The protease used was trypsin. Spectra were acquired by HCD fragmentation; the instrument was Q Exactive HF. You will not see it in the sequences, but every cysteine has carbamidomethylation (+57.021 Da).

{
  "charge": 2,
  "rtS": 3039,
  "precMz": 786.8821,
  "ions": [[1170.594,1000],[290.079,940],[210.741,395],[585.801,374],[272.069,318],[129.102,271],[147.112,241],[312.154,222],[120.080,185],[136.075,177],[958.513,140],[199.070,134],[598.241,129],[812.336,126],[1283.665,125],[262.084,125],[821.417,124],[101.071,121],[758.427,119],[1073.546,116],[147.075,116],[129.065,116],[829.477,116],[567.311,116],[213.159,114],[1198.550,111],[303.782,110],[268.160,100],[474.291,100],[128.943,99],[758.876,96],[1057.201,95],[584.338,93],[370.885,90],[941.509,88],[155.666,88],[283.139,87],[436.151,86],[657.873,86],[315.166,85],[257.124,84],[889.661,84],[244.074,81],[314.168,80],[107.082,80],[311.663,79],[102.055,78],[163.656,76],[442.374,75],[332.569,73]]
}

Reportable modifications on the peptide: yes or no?
No, there is none to report.

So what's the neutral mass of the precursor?
In daltons, 1571.750, from (m/z − 1.00728) × 2.

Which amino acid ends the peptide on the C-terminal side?
Lysine, K.

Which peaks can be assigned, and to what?
| m/z | ion |
|---|---|
| 147.112 | y1+ |
| 474.291 | y4+ |
| 758.427 | y7+ |
| 829.477 | y8+ |
| 958.513 | y9+ |
| 1073.546 | y10+ |
| 1170.594 | y11+ |
| 585.801 | y11++ |
| 1283.665 | y12+ |
| 290.079 | b2+ |
| 129.102 | y1-H2O+ |
| 272.069 | b2-H2O+ |
| 102.055 | a1+ |
| 262.084 | a2+ |
| 213.159 | VL internal |
| 257.124 | ANA internal |
| 314.168 | VDV internal |
| 598.241 | PDEANA internal |

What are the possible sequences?
ECIPDEANAVDVLK
Confidence: high, 99%

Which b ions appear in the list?
b2.

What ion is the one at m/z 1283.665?
m/z 1283.665, ion y12+, the last 12 residues (IPDEANAVDVLK), charge 1+.

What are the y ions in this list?
y1, y4, y7, y8, y9, y10, y11 and y12.